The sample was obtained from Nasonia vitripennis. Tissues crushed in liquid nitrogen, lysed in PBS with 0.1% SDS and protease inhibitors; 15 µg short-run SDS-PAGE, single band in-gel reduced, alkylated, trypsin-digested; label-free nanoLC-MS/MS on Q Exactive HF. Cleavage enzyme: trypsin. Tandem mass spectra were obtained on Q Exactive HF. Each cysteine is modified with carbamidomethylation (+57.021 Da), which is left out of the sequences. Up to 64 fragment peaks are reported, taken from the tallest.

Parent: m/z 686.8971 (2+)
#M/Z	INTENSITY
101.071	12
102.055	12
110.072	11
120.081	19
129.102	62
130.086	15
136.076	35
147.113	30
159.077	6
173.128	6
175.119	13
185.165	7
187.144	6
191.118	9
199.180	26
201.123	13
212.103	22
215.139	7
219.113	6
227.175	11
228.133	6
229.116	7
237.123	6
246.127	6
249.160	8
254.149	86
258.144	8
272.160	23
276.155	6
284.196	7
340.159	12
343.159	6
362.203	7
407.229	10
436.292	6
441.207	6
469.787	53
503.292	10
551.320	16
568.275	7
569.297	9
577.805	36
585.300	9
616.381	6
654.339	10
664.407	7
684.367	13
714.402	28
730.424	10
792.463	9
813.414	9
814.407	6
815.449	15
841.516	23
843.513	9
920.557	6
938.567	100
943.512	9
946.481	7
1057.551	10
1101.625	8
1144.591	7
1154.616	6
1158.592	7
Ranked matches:
  GTLYPPLKDIQK	almost certain, 99%
Calculated monoisotopic mass: 1371.7762 Da | Precursor error: +2.5 ppm | Matched intensity: 52% | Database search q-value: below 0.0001 | Observed mass: 1371.780 Da
What each peak is: 938.567 [y(8)], 254.149 [b(3)-H2O], 129.102 [y(1)-H2O], 469.787 [y(8)++], 136.076 [immonium Y], 147.113 [y(1)], 272.160 [b(3)], 841.516 [y(7)], 551.320 [y(9)++], 130.086 [y(1)-NH3], 101.071 [immonium Q], 1101.625 [y(9)], 258.144 [y(2)-NH3], 664.407 [internal PPLKDI], 215.139 [internal TL], 187.144 [internal TL-CO], 436.292 [internal PPLK], 159.077 [b(2)], 920.557 [y(8)-H2O]
Likely co-fragmented peptide: KNDINVEVDADLNLNNKK [z=3] - 503.292 [y(4)], 585.300 [b(5)], 616.381 [y(5)], 684.367 [b(6)], 730.424 [y(6)], 813.414 [b(7)], 1144.591 [y(10)]